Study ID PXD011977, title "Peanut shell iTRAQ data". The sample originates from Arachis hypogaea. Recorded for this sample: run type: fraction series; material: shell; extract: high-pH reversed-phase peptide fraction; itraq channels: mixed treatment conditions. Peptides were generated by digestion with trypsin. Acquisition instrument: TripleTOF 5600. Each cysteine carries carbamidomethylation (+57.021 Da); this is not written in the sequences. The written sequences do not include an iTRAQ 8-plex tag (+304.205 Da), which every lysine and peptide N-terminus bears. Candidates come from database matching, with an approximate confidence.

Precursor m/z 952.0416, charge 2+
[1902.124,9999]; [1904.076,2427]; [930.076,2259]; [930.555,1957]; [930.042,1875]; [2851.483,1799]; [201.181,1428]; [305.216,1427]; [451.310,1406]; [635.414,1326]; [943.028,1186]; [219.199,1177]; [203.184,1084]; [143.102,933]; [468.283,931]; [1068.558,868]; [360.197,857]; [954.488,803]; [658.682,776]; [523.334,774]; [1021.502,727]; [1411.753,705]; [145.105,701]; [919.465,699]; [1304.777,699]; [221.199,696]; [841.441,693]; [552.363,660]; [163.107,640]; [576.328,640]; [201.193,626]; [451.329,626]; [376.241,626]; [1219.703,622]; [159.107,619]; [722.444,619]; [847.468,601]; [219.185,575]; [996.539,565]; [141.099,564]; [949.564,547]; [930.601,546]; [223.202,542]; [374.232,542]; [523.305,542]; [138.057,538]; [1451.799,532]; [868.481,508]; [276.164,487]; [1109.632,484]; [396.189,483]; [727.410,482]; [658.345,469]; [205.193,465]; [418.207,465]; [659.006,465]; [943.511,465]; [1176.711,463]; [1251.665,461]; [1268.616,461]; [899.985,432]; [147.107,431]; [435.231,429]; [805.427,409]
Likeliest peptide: YMGANINLSPSK
Match probability: 0.99
Competing matches: none found
Theoretical neutral mass: 1902.0494 Da
Cleavages seen: 9 of 11
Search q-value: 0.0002
Observed mass: 1902.069 Da
Order taken from the database: G3-A4, P10-S11
Fragment annotation: 451.310 is y1, 635.414 is y3, 722.444 is y4, 949.564 is y6, 1176.711 is y8, 1304.777 is y10, 468.283 is b1, 841.441 is b5, 954.488 is b6, 1068.558 is b7, 523.305 is y7-NH3++, 1251.665 is b9-NH3, 943.028 is parent-H2O++, 943.511 is parent-NH3++, 305.216 is tag ion